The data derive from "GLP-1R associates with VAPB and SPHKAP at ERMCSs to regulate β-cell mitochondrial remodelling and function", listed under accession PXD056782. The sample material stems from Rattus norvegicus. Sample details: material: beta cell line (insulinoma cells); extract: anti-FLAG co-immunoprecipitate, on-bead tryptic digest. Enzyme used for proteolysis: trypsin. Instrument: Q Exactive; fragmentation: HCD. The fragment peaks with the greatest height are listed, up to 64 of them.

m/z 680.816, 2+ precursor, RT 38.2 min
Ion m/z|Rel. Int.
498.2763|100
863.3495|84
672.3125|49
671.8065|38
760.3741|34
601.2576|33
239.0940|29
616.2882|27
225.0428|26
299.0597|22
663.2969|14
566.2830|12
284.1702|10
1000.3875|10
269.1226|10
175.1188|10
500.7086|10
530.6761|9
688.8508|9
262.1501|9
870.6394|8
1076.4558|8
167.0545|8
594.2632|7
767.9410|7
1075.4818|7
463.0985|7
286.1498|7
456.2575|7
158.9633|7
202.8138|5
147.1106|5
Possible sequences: {"ERAEDFDHVSR": 0.99}
Chemical formula: C56H85N19O21; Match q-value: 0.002; Residues the ladder does not order: A3-D5, F6-D7
Identified fragments: 175.1188 y1, 262.1501 y2, 269.1226 b2-17, 286.1498 b2, 498.2763 y4, 500.7086 b8^2, 601.2576 b5, 616.2882 y10^2, 671.8065 prec-18^2, 672.3125 prec-18^2 M+1, 760.3741 y6, 863.3495 b7, 1075.4818 y9